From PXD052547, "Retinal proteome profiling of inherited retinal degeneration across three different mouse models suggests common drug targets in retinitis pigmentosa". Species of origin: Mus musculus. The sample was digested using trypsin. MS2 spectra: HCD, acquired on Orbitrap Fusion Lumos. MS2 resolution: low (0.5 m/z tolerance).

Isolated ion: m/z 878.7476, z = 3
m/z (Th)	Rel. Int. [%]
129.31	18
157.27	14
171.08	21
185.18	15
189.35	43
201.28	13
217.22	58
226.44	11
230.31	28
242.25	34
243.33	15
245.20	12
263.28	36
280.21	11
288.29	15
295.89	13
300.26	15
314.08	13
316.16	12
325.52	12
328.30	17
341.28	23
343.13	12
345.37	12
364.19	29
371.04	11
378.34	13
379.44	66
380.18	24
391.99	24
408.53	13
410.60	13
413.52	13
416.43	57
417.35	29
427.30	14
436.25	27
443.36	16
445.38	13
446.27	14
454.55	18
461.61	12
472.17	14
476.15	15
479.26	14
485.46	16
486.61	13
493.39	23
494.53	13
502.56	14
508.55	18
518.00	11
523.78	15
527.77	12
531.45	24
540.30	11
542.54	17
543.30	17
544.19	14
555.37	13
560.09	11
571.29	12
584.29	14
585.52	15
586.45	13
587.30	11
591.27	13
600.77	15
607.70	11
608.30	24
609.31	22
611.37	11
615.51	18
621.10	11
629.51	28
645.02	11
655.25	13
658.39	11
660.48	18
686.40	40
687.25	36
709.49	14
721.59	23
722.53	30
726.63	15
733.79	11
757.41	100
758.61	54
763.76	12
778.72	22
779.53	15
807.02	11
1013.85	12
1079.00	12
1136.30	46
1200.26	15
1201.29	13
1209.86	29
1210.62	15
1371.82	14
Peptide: SEM[Oxidation]DETQIQLAGDDVDLPEDLRK isolated at M+1
Reliability: 0.40
Other candidates: SEM[Oxidation]DETQ[Deamidated]IQLAGDDVDLPEDLRK (confidence 0.20); SEM[Oxidation]DETQIQ[Deamidated]LAGDDVDLPEDLRK (confidence 0.20)
Species: Mus musculus
Observed mass: 2633.221 Da (M+1 peak)
Labelled peaks (first sequence):
* 416.43 = y3+
* 531.45 = y4+
* 660.48 = y5+
* 757.41 = y6+
* 379.44 = y6++
* 493.39 = y8++
* 1371.82 = y12+
* 686.40 = y12++
* 778.72 = y14++
* 1013.85 = y18++
* 217.22 = b2+
* 364.19 = b3+
* 479.26 = b4+
* 608.30 = b5+
* 758.61 = y6+ M+1